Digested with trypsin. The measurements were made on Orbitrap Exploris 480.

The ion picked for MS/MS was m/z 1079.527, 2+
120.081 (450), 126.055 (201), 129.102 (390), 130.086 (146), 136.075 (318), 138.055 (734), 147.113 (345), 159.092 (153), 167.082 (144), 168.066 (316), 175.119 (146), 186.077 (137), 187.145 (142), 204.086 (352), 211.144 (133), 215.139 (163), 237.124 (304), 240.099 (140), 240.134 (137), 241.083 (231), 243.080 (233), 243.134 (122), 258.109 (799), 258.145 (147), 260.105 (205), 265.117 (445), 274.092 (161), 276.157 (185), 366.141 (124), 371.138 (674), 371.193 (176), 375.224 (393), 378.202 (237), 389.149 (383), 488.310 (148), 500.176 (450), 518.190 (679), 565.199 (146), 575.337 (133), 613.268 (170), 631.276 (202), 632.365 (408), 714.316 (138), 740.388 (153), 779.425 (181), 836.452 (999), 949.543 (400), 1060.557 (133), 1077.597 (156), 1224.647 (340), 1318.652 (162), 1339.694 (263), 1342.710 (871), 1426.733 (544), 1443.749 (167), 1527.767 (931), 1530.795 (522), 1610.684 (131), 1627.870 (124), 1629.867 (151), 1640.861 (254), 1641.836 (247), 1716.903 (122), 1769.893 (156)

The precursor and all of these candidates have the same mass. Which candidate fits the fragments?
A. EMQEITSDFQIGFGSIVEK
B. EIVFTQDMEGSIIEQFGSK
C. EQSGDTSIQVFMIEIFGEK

Best fit: A
The b and y ion matches total 19 for A, 2 for B and 4 for C.

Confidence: 0.95
Ions assigned: 147.11 -> y(1); 276.16 -> y(2); 375.22 -> y(3); 488.31 -> y(4); 575.34 -> y(5); 632.37 -> y(6); 779.43 -> y(7); 836.45 -> y(8); 949.54 -> y(9); 1077.60 -> y(10); 1224.65 -> y(11); 1339.69 -> y(12); 1426.73 -> y(13); 1527.77 -> y(14); 1640.86 -> y(15); 1769.89 -> y(16); 389.15 -> b(3); 518.19 -> b(4); 631.28 -> b(5); 129.10 -> y(1)-H2O; 130.09 -> y(1)-NH3; 258.15 -> y(2)-H2O; 1060.56 -> y(10)-NH3; 243.08 -> b(2)-H2O; 371.14 -> b(3)-H2O; 500.18 -> b(4)-H2O; 613.27 -> b(5)-H2O; 714.32 -> b(6)-H2O; 187.15 -> internal-IT-CO; 215.14 -> internal-IT; 240.10 -> internal-QE-H2O; 243.13 -> internal-EI; 258.11 -> internal-QE; 260.11 -> internal-MQ; 371.19 -> internal-QEI; 120.08 -> immonium F